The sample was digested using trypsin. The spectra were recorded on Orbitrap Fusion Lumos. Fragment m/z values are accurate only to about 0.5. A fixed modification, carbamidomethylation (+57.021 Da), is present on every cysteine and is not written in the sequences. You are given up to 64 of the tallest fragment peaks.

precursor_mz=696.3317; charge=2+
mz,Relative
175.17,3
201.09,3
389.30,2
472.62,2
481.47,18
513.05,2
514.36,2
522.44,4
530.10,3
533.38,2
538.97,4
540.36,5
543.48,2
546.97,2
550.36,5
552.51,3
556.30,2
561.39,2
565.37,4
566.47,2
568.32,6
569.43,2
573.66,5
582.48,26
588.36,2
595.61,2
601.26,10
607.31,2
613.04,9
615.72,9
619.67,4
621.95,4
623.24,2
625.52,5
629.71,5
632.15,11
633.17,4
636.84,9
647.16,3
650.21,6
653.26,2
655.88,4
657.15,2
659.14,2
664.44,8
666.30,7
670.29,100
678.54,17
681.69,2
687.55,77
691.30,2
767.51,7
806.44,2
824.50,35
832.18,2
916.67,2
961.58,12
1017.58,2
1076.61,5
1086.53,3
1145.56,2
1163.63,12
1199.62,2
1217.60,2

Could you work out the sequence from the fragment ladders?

The 2+ precursor ion, m/z 696.3317, has neutral mass 1390.649 Da.

With water plus a proton (19.018) as the starting point, the y ladder from the C-terminus reads:
y1 175.17: +156.15 = R
y3 389.30: +214.13 = possibly D + V, or L/I + T
y4 552.51: +163.21 = Y
y5 666.30: +113.79 = N
y6 767.51: +101.21 = T
y7 824.50: +56.99 = G
y8 961.58: +137.08 = H
y9 1076.61: +115.03 = D
y10 1163.63: +87.02 = S
Delta (MH+ - last y): 228.03 = possibly D + L/I, or E + V, or M + P, or N + N

b series, reading in from the N-terminus, initial value a proton (1.007):
b? 568.32: +567.31 = an unresolved gap
b? 1217.60: +649.28 = an unresolved gap
Step from the last b ion to MH+ less water: 156.05 = R

Putting the steps together: [gap 228.03]SDHGTNY[gap 214.13]R. This is not a full sequence.

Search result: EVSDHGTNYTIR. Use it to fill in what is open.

EV weighs 228.111, for the gap of 228.03.
TI weighs 214.132, for the gap of 214.13.
Whole peptide: calculated 1390.648 Da, measured 1390.649.

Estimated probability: 99%
Fragment annotation: 175.17: y_1 | 389.30: y_3 | 481.47: y_8++ | 538.97: y_9++ | 540.36: a_5 | 550.36: b_5-H2O | 552.51: y_4 | 568.32: b_5 | 569.43: b_5 isotope | 582.48: y_10++ | 607.31: b_6-H2O | 632.15: y_11++ | 666.30: y_5 | 687.55: parent-H2O++ | 767.51: y_6 | 824.50: y_7 | 961.58: y_8 | 1076.61: y_9 | 1086.53: b_10-H2O | 1145.56: y_10-H2O | 1163.63: y_10 | 1199.62: b_11-H2O | 1217.60: b_11